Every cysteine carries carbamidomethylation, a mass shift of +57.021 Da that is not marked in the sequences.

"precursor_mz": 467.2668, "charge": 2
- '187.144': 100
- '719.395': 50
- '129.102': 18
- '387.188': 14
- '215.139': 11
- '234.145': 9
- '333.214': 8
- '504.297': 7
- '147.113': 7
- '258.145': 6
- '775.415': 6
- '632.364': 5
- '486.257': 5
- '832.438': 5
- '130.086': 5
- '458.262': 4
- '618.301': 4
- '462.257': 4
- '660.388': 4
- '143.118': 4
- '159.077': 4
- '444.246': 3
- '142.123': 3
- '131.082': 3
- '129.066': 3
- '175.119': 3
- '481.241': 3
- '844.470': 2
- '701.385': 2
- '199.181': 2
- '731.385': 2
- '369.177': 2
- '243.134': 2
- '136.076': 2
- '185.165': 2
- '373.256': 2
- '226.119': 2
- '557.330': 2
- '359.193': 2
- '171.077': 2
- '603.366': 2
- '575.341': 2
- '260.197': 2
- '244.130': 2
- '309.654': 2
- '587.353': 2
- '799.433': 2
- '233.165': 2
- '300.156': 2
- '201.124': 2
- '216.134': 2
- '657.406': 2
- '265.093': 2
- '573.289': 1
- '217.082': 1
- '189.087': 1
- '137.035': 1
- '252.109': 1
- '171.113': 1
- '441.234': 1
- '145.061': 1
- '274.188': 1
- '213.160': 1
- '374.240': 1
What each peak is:
147.113  y1 +K
234.145  y2 +S
333.214  y3 +V
462.257  y4 +E
575.341  y5 +L
632.364  y6 +G
719.395  y7 +S
215.139  b2 +TI
359.193  b4 +SG
129.102  y1-H2O
130.086  y1-NH3
216.134  y2-H2O
444.246  y4-H2O
557.330  y5-H2O
701.385  y7-H2O
187.144  a2
458.262  p-H2O 2+
143.118  int(GL-CO)
145.061  int(SG)
171.113  int(GL)
201.124  int(IS)
243.134  int(LE)
258.145  int(ISG)
300.156  int(GLE)
387.188  int(SGLE)
Ranked matches:
1) TISGLEVSK (0.99)
Mods: none | Elemental formula: C40H72N10O15 | Precursor error: +1.3 ppm | Explained intensity: 74% | Bonds covered: 7 of 8 | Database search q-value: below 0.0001 | Protein: Protein translocase subunit SecD (secD, A0AA86E373) | Species: Sulfurospirillum multivorans | Precursor neutral mass: 932.519 Da

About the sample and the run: Species in the dataset: Sulfurospirillum multivorans and Sulfurospirillum cavolei NBRC 109482. Experimental condition: material: cells; extract: crude extract, short SDS gel cleanup. Enzyme used for proteolysis: trypsin. Acquired on Orbitrap Fusion with HCD.